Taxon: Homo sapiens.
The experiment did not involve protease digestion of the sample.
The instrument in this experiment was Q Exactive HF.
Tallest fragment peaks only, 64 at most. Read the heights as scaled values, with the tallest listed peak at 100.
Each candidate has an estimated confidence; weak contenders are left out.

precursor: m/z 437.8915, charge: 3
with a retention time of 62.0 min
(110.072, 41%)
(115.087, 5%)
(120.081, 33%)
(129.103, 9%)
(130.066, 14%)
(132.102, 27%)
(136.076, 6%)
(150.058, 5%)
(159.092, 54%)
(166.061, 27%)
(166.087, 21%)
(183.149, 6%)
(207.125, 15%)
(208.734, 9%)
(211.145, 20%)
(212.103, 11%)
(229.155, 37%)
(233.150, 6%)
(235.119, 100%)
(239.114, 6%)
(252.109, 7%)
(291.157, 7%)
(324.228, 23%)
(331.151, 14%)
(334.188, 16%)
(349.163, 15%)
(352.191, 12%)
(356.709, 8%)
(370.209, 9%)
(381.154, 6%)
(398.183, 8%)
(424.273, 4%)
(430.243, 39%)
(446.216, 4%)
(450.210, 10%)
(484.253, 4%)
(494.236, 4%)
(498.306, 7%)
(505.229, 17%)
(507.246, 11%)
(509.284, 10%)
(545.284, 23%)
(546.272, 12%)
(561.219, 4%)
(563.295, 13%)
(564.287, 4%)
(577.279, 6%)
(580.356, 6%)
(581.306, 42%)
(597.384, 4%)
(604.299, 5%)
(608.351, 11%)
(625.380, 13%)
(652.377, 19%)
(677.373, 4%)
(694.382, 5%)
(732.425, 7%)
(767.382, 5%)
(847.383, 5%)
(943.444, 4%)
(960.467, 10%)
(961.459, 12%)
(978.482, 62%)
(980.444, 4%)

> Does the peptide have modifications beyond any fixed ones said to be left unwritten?
Negative.

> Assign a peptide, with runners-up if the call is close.
1. VPHPNWPNHTL, secure, 99%

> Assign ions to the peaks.
110.072 (imm H), 132.102 (y1), 159.092 (imm W), 233.150 (y2), 291.157 (y5++), 334.188 (b3), 349.163 (internal HPN), 370.209 (y3), 398.183 (internal PNW), 446.216 (internal PHPN), 450.210 (internal PNHT), 484.253 (y4), 545.284 (b5), 563.295 (y5-H2O), 581.306 (y5), 767.382 (y6), 960.467 (y8-H2O), 961.459 (y8-NH3), 978.482 (y8)

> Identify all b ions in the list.
b3 and b5.

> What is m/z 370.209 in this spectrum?
You are looking at y3 at m/z 370.209, which corresponds to the last 3 residues (HTL), charge 1+.

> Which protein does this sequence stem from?
Guanylate-binding protein 5 (GBP5, Q96PP8), residues 83 to 93.

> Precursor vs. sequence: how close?
The theoretical value, m/z 437.8913, yields a relative error of +0.5 ppm.